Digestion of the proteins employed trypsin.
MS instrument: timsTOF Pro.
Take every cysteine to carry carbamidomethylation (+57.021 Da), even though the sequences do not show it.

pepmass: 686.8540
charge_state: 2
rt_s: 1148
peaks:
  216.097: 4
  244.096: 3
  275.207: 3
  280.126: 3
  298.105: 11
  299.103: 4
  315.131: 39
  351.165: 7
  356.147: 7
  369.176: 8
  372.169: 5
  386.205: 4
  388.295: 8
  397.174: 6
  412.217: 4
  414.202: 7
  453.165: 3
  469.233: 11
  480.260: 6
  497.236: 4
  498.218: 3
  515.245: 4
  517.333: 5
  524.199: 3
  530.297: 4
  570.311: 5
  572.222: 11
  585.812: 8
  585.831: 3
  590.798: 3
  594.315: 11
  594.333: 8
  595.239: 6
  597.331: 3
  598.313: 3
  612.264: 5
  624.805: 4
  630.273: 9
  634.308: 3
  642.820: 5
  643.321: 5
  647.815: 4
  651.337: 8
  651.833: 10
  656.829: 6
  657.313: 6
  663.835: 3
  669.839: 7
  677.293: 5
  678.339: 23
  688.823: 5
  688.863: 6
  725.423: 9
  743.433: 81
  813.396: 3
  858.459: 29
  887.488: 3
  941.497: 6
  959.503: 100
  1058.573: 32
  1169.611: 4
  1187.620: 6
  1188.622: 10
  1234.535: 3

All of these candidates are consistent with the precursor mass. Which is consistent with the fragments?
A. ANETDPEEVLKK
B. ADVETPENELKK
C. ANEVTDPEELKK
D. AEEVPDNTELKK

ANEVTDPEELKK, labeled C. Matched ions (b and y): 7 for A, 4 for B, 15 for C and 4 for D.

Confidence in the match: 99%
Annotated peaks: 959.503 (y8); 743.433 (y6); 315.131 (b3); 1058.573 (y9); 858.459 (y7); 678.339 (parent-17^2+); 469.233 (internal PEEL); 298.105 (b3-17); 594.315 (y10^2+); 725.423 (y6-18); 630.273 (b6); 651.337 (y11^2+); 388.295 (y3); 414.202 (b4); 356.147 (internal PEE); 941.497 (y8-18); 397.174 (b4-17); 480.260 (y8^2+); 1187.620 (y10); 643.321 (y11-17^2+ isotope); 612.264 (b6-18); 517.333 (y4); 642.820 (y11-17^2+); 1169.611 (y10-18); 497.236 (b5-18); 515.245 (b5); 386.205 (a4); 275.207 (y2); 498.218 (b5-17)